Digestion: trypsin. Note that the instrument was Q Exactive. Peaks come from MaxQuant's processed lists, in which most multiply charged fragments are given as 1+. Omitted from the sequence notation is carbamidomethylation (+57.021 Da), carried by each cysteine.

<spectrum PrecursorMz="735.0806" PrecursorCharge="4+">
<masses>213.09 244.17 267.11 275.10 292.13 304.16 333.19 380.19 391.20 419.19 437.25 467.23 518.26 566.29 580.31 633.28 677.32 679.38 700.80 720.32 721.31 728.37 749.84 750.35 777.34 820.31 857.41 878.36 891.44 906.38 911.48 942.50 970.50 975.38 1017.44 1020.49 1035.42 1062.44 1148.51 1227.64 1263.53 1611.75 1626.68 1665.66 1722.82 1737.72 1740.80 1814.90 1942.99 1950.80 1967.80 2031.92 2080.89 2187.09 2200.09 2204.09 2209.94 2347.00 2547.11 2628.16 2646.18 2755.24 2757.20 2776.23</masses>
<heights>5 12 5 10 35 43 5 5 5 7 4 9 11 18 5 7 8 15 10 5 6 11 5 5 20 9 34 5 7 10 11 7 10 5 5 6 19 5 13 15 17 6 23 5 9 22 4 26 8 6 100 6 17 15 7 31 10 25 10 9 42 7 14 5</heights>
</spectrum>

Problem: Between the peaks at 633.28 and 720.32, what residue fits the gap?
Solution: A difference of 87.04 is observed; it matches serine (S), residue mass 87.03.

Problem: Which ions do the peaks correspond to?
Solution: 304.16 [y2 +ER], 419.19 [y3 +D], 518.26 [y4 +V], 633.28 [y5 +D], 720.32 [y6 +S], 777.34 [y7 +G], 906.38 [y8 +E], 1035.42 [y9 +E], 1148.51 [y10 +I], 1263.53 [y11 +D], 700.80 [y12^2+ +H], 1626.68 [y14 +PE], 1967.80 [y17 +PDE], 2080.89 [y18 +I], 2209.94 [y19 +E], 2347.00 [y20 +H], 2547.11 [y22 +SI], 2646.18 [y23 +V], 292.13 [b2 +YQ], 391.20 [b3 +V], 728.37 [b6 +SIH], 857.41 [b7 +E], 970.50 [b8 +I], 2031.92 [b17], 1737.72 [y15-H2O], 2628.16 [y23-H2O], 2757.20 [y24-NH3], 275.10 [b2-NH3], 942.50 [a8], 213.09 [internal-PD], 267.11 [internal-HE], 380.19 [internal-IHE], 437.25 [internal-VSIH], 467.23 [internal-SIHE], 721.31 [internal-PEHDIE]

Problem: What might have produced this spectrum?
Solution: {"YQVSIHEIPDEPEHDIEEGSDVDER": "99%"}